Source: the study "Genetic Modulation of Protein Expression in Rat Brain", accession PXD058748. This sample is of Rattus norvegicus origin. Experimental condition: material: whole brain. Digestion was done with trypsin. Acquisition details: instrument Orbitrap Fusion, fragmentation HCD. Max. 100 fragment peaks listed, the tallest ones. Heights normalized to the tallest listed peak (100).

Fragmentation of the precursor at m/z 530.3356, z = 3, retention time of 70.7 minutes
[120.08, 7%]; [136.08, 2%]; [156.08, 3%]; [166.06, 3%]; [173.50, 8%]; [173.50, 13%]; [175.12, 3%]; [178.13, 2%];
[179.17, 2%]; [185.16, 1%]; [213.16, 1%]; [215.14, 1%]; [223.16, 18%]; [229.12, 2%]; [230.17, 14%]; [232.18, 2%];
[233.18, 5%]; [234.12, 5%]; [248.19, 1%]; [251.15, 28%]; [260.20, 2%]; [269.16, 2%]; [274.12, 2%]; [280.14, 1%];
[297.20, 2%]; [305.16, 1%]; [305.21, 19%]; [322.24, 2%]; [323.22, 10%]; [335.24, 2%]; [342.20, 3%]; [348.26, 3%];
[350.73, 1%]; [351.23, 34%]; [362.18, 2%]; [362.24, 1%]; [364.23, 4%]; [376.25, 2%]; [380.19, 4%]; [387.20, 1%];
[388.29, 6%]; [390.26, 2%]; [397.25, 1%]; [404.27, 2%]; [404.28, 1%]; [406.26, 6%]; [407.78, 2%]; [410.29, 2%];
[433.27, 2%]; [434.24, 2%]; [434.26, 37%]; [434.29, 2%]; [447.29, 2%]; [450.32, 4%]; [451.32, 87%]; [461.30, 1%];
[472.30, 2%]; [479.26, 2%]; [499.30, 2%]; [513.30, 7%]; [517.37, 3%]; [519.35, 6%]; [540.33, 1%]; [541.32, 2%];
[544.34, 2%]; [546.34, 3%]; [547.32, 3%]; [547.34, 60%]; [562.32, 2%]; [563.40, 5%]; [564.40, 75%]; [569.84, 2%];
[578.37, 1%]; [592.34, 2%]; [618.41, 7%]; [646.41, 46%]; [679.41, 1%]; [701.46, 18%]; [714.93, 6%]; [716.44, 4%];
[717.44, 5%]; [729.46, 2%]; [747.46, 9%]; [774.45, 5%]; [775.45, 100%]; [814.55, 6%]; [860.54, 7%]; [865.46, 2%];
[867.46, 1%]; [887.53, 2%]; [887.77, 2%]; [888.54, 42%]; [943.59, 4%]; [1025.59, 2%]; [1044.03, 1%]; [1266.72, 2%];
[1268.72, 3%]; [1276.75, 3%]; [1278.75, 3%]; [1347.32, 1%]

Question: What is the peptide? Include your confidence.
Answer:
* [TMTpro]-ELVELHLK[TMTpro] | 0.99

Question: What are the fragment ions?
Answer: 185.16 [internal-LV-CO] | 213.16 [internal-LV] | 223.16 [internal-LH-CO] | 229.12 [internal-VE] | 251.15 [internal-LH] | 305.21 [cleaved tag] | 342.20 [internal-LVE] | 351.23 [y3++] | 362.18 [internal-ELH-H2O] | 364.23 [internal-LHL] | 380.19 [internal-ELH] | 406.26 [a1] | 407.78 [y4++] | 434.26 [b1] | 434.29 [y1-NH3] | 451.32 [y1] | 472.30 [y5++] | 479.26 [internal-VELH] | 513.30 [b6++] | 519.35 [a2] | 547.34 [b2] | 564.40 [y2] | 569.84 [b7++] | 578.37 [y7++] | 618.41 [a3] | 646.41 [b3] | 701.46 [y3] | 747.46 [a4] | 775.45 [b4] | 814.55 [y4] | 860.54 [a5] | 888.54 [b5] | 943.59 [y5] | 1025.59 [b6]

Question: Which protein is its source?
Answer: Remodeling and spacing factor 1 (Rsf1, D3ZGQ8), residues 70 to 77; number of other genes with the same peptide: 1.

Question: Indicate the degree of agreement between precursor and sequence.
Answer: The calculated m/z equals 530.3355; accordingly, the error equals +0.3 ppm.

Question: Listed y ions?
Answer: y1, y2, y3, y4, y5 and y7.

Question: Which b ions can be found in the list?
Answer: b1, b2, b3, b4, b5, b6 and b7.